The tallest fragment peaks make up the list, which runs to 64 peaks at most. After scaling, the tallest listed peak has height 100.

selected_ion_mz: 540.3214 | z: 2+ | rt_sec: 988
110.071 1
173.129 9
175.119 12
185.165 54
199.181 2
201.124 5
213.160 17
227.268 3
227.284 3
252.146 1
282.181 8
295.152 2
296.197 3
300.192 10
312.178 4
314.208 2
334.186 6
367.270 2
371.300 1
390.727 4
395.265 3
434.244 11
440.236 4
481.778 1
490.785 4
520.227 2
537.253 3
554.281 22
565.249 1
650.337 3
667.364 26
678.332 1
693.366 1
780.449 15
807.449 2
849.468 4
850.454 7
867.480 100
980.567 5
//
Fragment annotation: 175.119 [y1 +R], 312.178 [y2 +H], 440.236 [y3 +Q], 554.281 [y4 +N], 667.364 [y5 +I], 334.186 [y5++], 780.449 [y6 +L], 390.727 [y6++], 867.480 [y7 +S], 434.244 [y7++], 980.567 [y8 +I], 490.785 [y8++], 213.160 [b2 +VI], 300.192 [b3 +S], 295.152 [y2-NH3], 537.253 [y4-NH3], 650.337 [y5-NH3], 849.468 [y7-H2O], 850.454 [y7-NH3], 481.778 [y8-H2O++], 282.181 [b3-H2O], 395.265 [b4-H2O], 185.165 [a2], 173.129 [IS-CO internal], 201.124 [IS internal], 296.197 [ISL-H2O internal], 314.208 [ISL internal], 110.071 [Imm-H]
Candidate: VISLINQHR (near certain)
Molecular formula: C47H82N16O13 | Theoretical neutral mass: 1078.6247 Da | Precursor mass error: +3.3 ppm | Matched intensity: 95% | Residues the ladder does not order: none

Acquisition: Proteins were proteolysed with trypsin. The experiment used HCD for fragmentation.